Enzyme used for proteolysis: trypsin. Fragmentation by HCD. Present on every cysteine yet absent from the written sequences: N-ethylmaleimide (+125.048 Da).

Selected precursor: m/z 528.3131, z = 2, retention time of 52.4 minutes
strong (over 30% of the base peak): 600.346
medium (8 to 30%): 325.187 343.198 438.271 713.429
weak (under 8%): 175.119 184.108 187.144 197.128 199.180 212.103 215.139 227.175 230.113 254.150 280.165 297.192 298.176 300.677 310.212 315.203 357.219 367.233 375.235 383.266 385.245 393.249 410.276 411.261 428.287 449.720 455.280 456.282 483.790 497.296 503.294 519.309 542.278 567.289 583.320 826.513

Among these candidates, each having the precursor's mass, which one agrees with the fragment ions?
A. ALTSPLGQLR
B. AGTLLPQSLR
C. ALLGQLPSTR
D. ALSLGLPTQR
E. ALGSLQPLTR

Choose B, AGTLLPQSLR. Count of matched b and y ions: 1 for A, 11 for B, 1 for C, 2 for D and 1 for E.

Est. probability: 99%
Peak identities:
175.12: y1
187.14: int. TL-CO
197.13: int. TL-H2O
199.18: int. LL-CO
212.10: b3-H2O
215.14: int. TL
227.18: int. LL
230.11: b3
300.68: y5^2
315.20: a4
325.19: b4-H2O
343.20: b4
357.22: y6^2
375.24: y3
385.25: int. GTLL
428.29: a5
438.27: b5-H2O
455.28: y8-H2O^2
456.28: b5
483.79: y9-H2O^2
503.29: y4
519.31: parent-H2O^2
583.32: y5-NH3
600.35: y5
713.43: y6
826.51: y7